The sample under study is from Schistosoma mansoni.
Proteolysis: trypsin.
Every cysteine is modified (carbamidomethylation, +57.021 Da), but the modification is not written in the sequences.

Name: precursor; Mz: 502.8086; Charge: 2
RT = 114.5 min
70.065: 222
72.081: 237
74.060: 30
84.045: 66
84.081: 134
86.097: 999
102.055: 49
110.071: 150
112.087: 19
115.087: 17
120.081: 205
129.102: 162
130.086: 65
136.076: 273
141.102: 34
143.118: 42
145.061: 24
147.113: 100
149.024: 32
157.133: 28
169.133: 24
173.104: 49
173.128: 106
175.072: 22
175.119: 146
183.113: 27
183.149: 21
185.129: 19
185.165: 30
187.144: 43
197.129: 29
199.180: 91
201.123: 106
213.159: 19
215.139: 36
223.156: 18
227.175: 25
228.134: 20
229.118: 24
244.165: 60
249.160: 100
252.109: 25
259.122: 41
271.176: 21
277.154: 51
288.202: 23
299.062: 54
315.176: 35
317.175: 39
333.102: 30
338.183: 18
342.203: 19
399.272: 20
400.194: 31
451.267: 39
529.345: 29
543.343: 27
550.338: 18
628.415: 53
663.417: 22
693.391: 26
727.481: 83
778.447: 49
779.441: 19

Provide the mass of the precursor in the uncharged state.
Evaluating 2 × (m/z − 1.00728) gives 1003.603 Da.

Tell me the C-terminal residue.
Arginine [R].

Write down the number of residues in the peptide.
The peptide has 8 residues.

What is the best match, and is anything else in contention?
{"IIDIVYLR": 0.99}

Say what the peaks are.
{"175.12": "y1", "288.20": "y2", "451.27": "y3", "550.34": "y4", "663.42": "y5", "778.45": "y6", "227.18": "b2", "342.20": "b3", "271.18": "y2-NH3", "199.18": "a2", "185.17": "internal-IV-CO", "201.12": "internal-ID-CO", "213.16": "internal-IV", "229.12": "internal-ID", "249.16": "internal-YL-CO", "277.15": "internal-YL", "72.08": "imm. V", "86.10": "imm. L/I", "112.09": "imm. R-NH3", "136.08": "imm. Y"}

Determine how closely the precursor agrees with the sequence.
The m/z calculates to 502.8106, so the error is -3.9 ppm.